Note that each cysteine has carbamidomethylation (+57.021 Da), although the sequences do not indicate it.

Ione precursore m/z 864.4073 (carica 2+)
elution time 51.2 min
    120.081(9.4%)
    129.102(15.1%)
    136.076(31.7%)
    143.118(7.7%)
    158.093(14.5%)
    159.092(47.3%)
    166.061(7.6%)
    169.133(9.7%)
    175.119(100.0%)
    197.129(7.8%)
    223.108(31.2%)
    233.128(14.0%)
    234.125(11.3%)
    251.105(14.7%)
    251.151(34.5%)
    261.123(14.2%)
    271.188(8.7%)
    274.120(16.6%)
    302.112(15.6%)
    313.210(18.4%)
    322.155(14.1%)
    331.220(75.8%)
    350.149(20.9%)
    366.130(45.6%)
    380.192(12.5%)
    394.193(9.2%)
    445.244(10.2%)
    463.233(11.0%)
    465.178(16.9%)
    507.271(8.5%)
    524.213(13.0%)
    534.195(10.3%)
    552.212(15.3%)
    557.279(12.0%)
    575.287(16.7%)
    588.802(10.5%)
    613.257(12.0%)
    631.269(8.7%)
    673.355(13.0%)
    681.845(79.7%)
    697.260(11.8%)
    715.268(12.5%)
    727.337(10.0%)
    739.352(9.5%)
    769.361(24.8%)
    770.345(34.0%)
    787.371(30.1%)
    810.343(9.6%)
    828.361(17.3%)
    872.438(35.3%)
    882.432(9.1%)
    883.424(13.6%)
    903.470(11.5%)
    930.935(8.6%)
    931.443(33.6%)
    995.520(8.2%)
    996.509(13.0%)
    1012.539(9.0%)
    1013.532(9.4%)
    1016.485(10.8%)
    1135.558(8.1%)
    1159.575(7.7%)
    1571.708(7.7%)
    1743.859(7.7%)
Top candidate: SYDWYLLPDEDRR (confidence 99%)
Modifications: none | Error: +2.9 ppm | Explained intensity: 73% | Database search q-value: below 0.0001 | Source protein: Coproheme decarboxylase (chdC, A0ABY6IDR7) | Taxon: Streptomyces peucetius | Observed mass: 1726.800 Da
Labelled peaks: 136.076 = imm Y; 158.093 = y1-NH3; 159.092 = imm W; 175.119 = y1; 223.108 = a2; 251.105 = b2; 274.120 = DW-CO internal; 302.112 = DW internal; 313.210 = y2-H2O; 322.155 = WY-CO internal; 331.220 = y2; 350.149 = WY internal; 366.130 = b3; 394.193 = y6^2; 463.233 = WYL internal; 465.178 = YDW internal; 507.271 = y8^2; 524.213 = a4; 534.195 = b4-H2O; 552.212 = b4; 557.279 = y4-H2O; 575.287 = y4; 588.802 = y9^2; 613.257 = PDEDR internal; 681.845 = y10^2; 697.260 = b5-H2O; 715.268 = b5; 739.352 = y11^2; 769.361 = y6-H2O; 770.345 = y6-NH3; 787.371 = y6; 810.343 = b6-H2O; 828.361 = b6; 882.432 = y7-H2O; 883.424 = y7-NH3; 995.520 = y8-H2O; 996.509 = y8-NH3; 1013.532 = y8; 1159.575 = y9-NH3

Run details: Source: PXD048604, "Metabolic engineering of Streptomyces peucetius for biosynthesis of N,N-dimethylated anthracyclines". Organism of origin: Streptomyces peucetius subsp. caesius. Enzyme used for proteolysis: trypsin. Acquired on Q Exactive HF with HCD.